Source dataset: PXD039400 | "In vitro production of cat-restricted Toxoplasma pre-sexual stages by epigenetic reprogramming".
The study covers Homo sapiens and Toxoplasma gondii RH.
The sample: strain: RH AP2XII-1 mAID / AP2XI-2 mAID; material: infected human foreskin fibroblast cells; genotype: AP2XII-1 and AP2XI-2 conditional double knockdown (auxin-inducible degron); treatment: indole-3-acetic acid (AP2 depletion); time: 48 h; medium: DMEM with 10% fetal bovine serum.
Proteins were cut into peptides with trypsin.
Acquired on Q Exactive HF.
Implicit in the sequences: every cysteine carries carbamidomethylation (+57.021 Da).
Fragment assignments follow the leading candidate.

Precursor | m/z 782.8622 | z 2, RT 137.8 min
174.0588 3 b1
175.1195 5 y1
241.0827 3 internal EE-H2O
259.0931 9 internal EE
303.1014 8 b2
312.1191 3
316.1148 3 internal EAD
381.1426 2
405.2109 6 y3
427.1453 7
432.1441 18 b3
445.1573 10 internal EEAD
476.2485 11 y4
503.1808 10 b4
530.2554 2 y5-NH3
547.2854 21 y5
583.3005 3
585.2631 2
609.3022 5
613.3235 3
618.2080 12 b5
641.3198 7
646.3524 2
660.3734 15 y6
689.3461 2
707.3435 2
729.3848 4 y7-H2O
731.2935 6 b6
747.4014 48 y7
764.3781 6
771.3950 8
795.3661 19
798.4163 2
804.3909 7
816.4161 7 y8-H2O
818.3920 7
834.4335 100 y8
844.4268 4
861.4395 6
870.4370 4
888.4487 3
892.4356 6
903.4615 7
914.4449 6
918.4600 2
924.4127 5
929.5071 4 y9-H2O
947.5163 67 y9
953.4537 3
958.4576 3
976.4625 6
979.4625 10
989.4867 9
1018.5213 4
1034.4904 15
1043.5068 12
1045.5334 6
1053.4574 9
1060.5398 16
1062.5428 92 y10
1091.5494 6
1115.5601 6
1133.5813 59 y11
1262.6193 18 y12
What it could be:
#1 (ac)-MEEADLSSLAATER (prob. 0.99)
Chemical formula: C63H105N17O27S; Source protein: phosphoserine transaminase (BN1205_071060, V5AYL1); Organism: Toxoplasma gondii; Stretches of unproven order: T12-E13